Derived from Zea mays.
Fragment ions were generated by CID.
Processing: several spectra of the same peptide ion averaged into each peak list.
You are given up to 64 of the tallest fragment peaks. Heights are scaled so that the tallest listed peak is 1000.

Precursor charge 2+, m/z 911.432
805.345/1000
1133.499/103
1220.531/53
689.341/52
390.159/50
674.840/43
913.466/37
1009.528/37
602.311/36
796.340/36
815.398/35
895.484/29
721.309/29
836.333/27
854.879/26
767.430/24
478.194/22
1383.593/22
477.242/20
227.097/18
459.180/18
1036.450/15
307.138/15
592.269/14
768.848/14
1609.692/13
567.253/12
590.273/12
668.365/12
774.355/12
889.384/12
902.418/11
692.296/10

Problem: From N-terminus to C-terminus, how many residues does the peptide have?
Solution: A total of 16 residues.

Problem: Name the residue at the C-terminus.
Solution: Lysine (K)

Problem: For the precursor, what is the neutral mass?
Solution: (m/z − 1.00728) × 2 = 1820.849 Da.

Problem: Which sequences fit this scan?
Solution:
1. LVPEYSPSLDEDGIC[Carbamidomethyl]K (firm)

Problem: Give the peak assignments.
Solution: internal PE at 227.10; y2 at 307.14; internal PEY at 390.16; y4 at 477.24; y10++ at 567.25; y5 at 592.27; b5 at 602.31; b6 at 689.34; y12++ at 692.30; y6 at 721.31; y14-H2O++ at 796.34; y14++ at 805.35; y7 at 836.33; y15++ at 854.88; precursor-H2O++ at 902.42; y9 at 1036.45; y10 at 1133.50; y11 at 1220.53; y12 at 1383.59; y14 at 1609.69

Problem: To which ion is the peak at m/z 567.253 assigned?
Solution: m/z 567.253 is labelled y10++, which refers to the last 10 residues (PSLDEDGICK), charge 2+.

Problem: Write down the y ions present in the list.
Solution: y2, y4, y5, y6, y7, y9, y10, y11, y12, y14 and y15.

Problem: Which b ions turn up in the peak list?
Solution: b5 and b6.

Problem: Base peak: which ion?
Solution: Ion: y14++. m/z: 805.345. Corresponds to the last 14 residues (PEYSPSLDEDGICK), charge 2+.